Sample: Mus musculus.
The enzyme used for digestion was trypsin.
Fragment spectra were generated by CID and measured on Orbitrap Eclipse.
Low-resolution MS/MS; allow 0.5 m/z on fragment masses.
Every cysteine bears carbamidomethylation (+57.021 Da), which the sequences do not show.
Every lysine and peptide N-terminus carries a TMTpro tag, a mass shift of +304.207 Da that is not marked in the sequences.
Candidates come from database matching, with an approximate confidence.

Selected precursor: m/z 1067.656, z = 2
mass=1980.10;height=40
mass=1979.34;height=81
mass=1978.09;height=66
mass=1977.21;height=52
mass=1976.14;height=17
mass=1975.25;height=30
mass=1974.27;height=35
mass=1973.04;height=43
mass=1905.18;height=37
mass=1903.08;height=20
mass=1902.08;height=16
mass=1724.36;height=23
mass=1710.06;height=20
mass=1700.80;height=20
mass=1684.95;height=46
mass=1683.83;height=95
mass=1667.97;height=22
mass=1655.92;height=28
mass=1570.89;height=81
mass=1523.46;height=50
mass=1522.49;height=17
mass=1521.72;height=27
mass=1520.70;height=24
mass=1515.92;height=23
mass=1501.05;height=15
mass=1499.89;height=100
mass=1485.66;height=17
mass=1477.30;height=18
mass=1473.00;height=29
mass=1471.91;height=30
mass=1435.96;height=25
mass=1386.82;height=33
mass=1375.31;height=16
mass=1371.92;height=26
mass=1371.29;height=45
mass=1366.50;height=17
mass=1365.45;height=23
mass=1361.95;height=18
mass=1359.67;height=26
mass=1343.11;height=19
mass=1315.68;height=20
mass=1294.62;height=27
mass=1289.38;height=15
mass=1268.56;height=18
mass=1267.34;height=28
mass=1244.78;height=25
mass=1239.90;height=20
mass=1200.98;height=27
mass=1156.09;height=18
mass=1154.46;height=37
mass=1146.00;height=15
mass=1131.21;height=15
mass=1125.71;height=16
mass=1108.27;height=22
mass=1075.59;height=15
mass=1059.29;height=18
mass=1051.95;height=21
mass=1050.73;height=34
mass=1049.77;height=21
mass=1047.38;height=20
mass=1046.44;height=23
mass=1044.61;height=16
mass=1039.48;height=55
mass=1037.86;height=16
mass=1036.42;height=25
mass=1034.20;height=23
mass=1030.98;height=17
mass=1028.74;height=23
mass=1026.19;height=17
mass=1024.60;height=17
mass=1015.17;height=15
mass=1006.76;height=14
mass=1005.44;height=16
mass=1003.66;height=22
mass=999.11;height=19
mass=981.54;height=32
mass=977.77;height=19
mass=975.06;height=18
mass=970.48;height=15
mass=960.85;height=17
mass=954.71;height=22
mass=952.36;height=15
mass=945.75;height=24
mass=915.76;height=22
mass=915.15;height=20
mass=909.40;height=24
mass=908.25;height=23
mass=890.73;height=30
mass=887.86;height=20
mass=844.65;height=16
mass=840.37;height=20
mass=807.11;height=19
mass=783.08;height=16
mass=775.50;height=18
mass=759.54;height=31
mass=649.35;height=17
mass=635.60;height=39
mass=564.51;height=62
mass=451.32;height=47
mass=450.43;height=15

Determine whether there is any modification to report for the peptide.
None.

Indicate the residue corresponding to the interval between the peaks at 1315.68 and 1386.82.
The spacing of 71.14 matches alanine (A), whose residue mass is 71.04.

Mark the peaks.
y1 (451.32), y2 (564.51), y3 (635.60), y6 (890.73), y10 (1359.67), y11 (1515.92), b4 (775.50), b6 (1003.66), b8 (1244.78), b9 (1315.68), b10 (1386.82), b11 (1499.89), b12 (1570.89), b13 (1683.83), a5 (844.65), b11 isotope (1501.05), b13 isotope (1684.95)

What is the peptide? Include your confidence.
SINRPMLQAAIALK, almost certain, 99%

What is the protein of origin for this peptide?
Bifunctional epoxide hydrolase 2 (Ephx2, P34914), residues 100 to 113.

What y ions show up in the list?
y1, y2, y3, y6, y10 and y11.

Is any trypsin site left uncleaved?
No missed cleavages.